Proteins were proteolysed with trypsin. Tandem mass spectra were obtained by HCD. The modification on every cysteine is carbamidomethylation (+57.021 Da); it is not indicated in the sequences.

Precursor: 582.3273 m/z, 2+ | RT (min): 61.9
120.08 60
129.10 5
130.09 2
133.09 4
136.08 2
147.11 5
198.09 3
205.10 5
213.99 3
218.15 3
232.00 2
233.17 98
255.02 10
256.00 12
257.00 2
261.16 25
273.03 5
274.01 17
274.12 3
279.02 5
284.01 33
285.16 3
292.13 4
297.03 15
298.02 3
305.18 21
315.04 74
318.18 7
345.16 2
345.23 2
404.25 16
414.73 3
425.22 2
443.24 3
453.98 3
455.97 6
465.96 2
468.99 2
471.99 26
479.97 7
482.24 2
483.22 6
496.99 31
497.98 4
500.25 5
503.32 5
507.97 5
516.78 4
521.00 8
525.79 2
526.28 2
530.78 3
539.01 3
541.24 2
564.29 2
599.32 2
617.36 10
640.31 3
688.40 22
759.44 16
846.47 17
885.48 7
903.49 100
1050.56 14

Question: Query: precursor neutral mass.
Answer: Taking the proton mass 1.00728 off the m/z and then multiplying by 2 gives 1162.640 Da.

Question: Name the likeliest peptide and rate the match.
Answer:
* LFGSAANVVSAK, probability 0.99

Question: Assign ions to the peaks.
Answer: y(10) 903.49, a(2) 233.17, imm F 120.08, b(2) 261.16, y(7) 688.40, y(3) 305.18, y(9) 846.47, y(8) 759.44, y(4) 404.25, y(11) 1050.56, y(6) 617.36, y(10)-H2O 885.48, b(3) 318.18, y(5) 503.32, internal-FG 205.10, y(1) 147.11, y(1)-H2O 129.10, y(11)-H2O^2 516.78, internal-FGS 292.13, y(2) 218.15, y(9)-H2O^2 414.73, y(10)-H2O^2 443.24, internal-ANV 285.16, internal-FGS-H2O 274.12, y(1)-NH3 130.09, y(11)^2 525.79

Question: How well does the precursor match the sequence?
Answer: Calculated m/z 582.3246 implies an error of +4.7 ppm.

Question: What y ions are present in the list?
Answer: y1, y2, y3, y4, y5, y6, y7, y8, y9, y10 and y11.